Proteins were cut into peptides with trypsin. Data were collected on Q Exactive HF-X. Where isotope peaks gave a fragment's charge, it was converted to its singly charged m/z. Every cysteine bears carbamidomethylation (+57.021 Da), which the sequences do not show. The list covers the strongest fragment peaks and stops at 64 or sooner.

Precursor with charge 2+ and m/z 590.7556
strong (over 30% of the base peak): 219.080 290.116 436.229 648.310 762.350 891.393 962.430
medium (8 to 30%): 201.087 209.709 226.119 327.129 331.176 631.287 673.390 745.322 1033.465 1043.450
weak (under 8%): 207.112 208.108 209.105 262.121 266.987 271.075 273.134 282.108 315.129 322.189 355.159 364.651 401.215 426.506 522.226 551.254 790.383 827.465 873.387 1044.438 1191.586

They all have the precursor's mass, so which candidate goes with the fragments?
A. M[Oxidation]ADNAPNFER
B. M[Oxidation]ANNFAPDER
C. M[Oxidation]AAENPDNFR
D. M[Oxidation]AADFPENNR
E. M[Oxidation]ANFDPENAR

It is C, M[Oxidation]AAENPDNFR. The counts of b and y ions that match are 3 for A, 3 for B, 10 for C, 5 for D and 3 for E.

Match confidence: 99%
Marked peaks: {"int. AE": 201.087, "b2": 219.080, "b3-CH4SO": 226.119, "a3": 262.121, "b3": 290.116, "int. AEN": 315.129, "y2": 322.189, "int. NPD": 327.129, "b4-CH4SO": 355.159, "y3": 436.229, "y4": 551.254, "y5-NH3": 631.287, "y5": 648.310, "y6-NH3": 745.322, "y6": 762.350, "y7-H2O": 873.387, "y7": 891.393, "y8": 962.430, "y9": 1033.465}